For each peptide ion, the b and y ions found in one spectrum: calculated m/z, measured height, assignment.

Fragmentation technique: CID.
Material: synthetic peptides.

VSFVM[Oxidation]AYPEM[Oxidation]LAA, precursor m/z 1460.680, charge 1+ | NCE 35
647.31 999 y6+
651.32 30 b6+
810.37 190 y7+
814.38 220 b7+
881.41 100 y8+
911.43 30 b8+
1028.44 80 y9+
1040.48 70 b9+
1187.51 200 b10+
1300.60 659 b11+
1371.63 889 b12+

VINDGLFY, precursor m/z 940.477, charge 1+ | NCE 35
327.20 11 b3+
329.15 42 y2+
442.23 84 y3+
499.26 210 y4+
612.34 631 b6+
614.28 32 y5+
728.33 263 y6+
759.40 999 b7+
841.41 21 y7+

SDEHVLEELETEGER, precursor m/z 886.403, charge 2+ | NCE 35
332.11 10 b3+
361.18 70 y3+
469.17 170 b4+
470.21 40 b8++
490.23 50 y4+
568.24 370 b5+
591.27 190 y5+
681.32 220 b6+
720.32 350 y6+
785.37 300 y13++
810.36 190 b7+
833.40 220 y7+
842.89 20 y14++
939.41 140 b8+
962.44 290 y8+
1052.49 130 b9+
1091.49 450 y9+
1181.53 120 b10+
1204.57 999 y10+
1282.58 30 b11+
1303.64 270 y11+
1411.62 40 b12+
1440.70 10 y12+
1597.69 30 b14+

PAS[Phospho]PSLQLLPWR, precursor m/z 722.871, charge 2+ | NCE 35
336.10 160 b3+
361.20 20 y2+
458.25 999 y3+
463.28 20 y7++
520.18 10 b5+
555.33 40 y9++
571.34 280 y4+
633.26 30 b6+
638.83 10 y10++
674.34 959 y11++
684.42 210 y5+
761.32 30 b7+
812.48 250 y6+
874.41 40 b8+
925.56 70 y7+
987.49 170 b9+
1012.59 20 y8+
1109.65 340 y9+
1276.64 10 y10+

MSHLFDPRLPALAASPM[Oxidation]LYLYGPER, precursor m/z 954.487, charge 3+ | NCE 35
356.14 40 b3+
367.70 10 y6++
401.21 50 y3+
458.24 90 y4+
469.22 60 b4+
492.74 20 b8++
549.28 20 b9++
579.29 20 y9++
597.81 20 b10++
616.29 40 b5+
621.30 90 y5+
627.81 160 y10++
633.33 20 b11++
671.33 50 y11++
689.87 80 b12++
706.85 30 y12++
725.39 140 b13++
731.32 340 b6+
734.38 110 y6+
742.37 60 y13++
760.91 120 b14++
798.91 50 y14++
804.42 240 b15++
828.37 50 b7+
834.43 60 y15++
852.95 120 b16++
882.95 130 y16++
897.45 120 y7+
926.47 400 b17++
939.50 170 y17++
983.01 30 b18++
984.47 40 b8+
1010.53 50 y8+
1017.55 110 y18++
1064.54 110 b19++
1066.07 999 y19++
1097.56 110 b9+
1121.08 130 b20++
1123.59 70 y20++
1157.57 30 y9+
1194.61 30 b10+
1197.12 140 y21++
1202.61 150 b21++
1231.12 40 b22++
1253.66 100 y22++
1254.62 220 y10+
1265.65 30 b11+
1279.65 50 b23++
1322.19 10 y23++
1341.65 80 y11+
1365.71 20 y24++
1378.73 10 b12+
1412.69 50 y12+
1449.77 10 b13+
1483.72 20 y13+
1520.80 30 b14+
1607.84 50 b15+

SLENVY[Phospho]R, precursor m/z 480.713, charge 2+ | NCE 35
175.12 70 y1+
201.12 460 b2+
330.17 180 b3+
380.65 310 y5++
418.15 749 y2+
437.20 90 y6++
444.21 120 b4+
517.22 200 y3+
543.28 230 b5+
631.26 719 y4+
760.30 999 y5+
786.31 50 b6+

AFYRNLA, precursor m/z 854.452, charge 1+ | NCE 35
317.18 20 y3+
382.18 80 b3+
473.28 110 y4+
538.28 929 b4+
636.35 270 y5+
652.32 749 b5+
765.40 669 b6+
783.41 999 y6+

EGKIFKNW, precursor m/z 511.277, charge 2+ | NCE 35
187.07 48 b2+
205.10 547 y1+
297.66 48 y4++
315.17 48 b3+
319.14 71 y2+
409.23 285 b7++
418.24 547 y6++
428.25 71 b4+
446.76 190 y7++
447.24 119 y3+
575.32 24 b5+
594.30 143 y4+
703.41 48 b6+
707.39 238 y5+
817.46 999 b7+
835.48 48 y6+

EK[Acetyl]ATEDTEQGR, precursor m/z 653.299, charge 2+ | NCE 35
232.14 260 y2+
300.16 120 b2+
301.15 20 b5++
353.16 689 y6++
360.20 400 y3+
371.19 110 b3+
409.18 10 b7++
417.68 40 y7++
468.21 20 y8++
472.24 60 b4+
489.24 330 y4+
503.73 50 y9++
537.73 10 b9++
566.24 100 b10++
588.78 30 y10++
590.29 410 y5+
601.28 50 b5+
705.32 999 y6+
716.31 50 b6+
817.36 70 b7+
834.36 719 y7+
935.41 889 y8+
946.40 30 b8+
1006.44 879 y9+
1074.46 50 b9+

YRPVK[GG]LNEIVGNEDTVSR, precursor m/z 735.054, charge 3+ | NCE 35
262.15 50 y2+
320.17 180 b2+
353.67 10 y6++
361.22 30 y3+
379.72 10 b5++
436.26 20 b6++
439.20 30 y8++
462.27 100 y4+
488.74 80 y9++
493.28 40 b7++
516.29 180 b4+
545.28 40 y10++
557.80 160 b8++
577.29 200 y5+
609.80 30 y11++
614.35 480 b9++
663.88 589 b10++
666.82 40 y12++
692.39 300 b11++
706.34 160 y6+
723.37 220 y13++
749.41 50 b12++
758.43 100 b5+
813.93 90 b13++
820.38 230 y7+
844.43 50 y14++
871.51 150 b6+
877.40 999 y8+
893.97 20 y15++
921.97 60 b15++
942.49 140 y16++
971.51 120 b16++
976.47 689 y9+
985.56 40 b7+
1015.02 30 b17++
1020.55 10 y17++
1089.55 110 y10+
1114.60 40 b8+
1218.60 30 y11+
1227.68 40 b9+
1332.64 10 y12+

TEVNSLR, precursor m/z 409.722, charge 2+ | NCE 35
175.12 20 y1+
231.10 539 b2+
288.20 20 y2+
294.68 20 y5++
330.17 100 b3+
359.20 30 y6++
375.24 50 y3+
444.21 20 b4+
489.28 270 y4+
588.35 999 y5+
717.39 20 y6+